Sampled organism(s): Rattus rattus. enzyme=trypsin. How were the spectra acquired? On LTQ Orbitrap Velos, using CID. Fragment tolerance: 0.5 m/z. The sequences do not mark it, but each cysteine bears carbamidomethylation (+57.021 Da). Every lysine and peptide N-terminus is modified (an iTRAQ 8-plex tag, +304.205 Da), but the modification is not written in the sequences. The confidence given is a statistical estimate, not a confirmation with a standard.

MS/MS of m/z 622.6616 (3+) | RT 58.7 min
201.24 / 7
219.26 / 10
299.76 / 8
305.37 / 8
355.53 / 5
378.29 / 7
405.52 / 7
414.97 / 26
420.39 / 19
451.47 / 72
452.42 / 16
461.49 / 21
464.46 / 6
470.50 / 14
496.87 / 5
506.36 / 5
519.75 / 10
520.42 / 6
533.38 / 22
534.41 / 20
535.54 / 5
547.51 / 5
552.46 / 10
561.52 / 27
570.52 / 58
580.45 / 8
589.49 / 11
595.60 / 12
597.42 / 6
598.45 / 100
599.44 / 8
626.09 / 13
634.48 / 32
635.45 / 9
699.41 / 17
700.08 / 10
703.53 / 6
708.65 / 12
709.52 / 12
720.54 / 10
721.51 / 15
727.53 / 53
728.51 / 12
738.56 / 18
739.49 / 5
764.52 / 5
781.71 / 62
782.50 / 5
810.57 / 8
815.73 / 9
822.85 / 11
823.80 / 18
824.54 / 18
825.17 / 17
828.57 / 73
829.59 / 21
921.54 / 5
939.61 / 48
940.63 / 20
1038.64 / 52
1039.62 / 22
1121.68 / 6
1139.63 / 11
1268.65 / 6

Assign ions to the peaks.
y1 451.47 | y2 598.45 | y2²⁺ 299.76 | y3 727.53 | y4 828.57 | y4²⁺ 414.97 | y5²⁺ 464.46 | b1 420.39 | b2 533.38 | b3 634.48 | b4 721.51 | b5 939.61 | b5²⁺ 470.50 | b6 1038.64 | b6²⁺ 519.75 | b7 1139.63 | b7²⁺ 570.52 | b8 1268.65 | b9²⁺ 708.65 | y2-H2O 580.45 | y3-H2O 709.52 | y4-H2O 810.57 | b4-H2O 703.53 | b5-H2O 921.54 | b5-H2O²⁺ 461.49 | b7-H2O 1121.68 | b7-H2O²⁺ 561.52 | b8-H2O²⁺ 626.09 | b9-H2O²⁺ 699.41 | y1 13C 452.42 | y2 13C 599.44 | b3 13C 635.45 | y3 13C 728.51 | y4 13C 829.59 | b5 13C 940.63 | b6 13C 1039.62

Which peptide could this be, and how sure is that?
1) DLTSW(+31.99)VTEM(+15.99)K	90%

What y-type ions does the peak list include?
y1, y2, y3, y4 and y5.

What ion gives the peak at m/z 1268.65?
The signal at m/z 1268.65 is annotated b8: the first 8 residues (DLTSWVTE), charge 1+.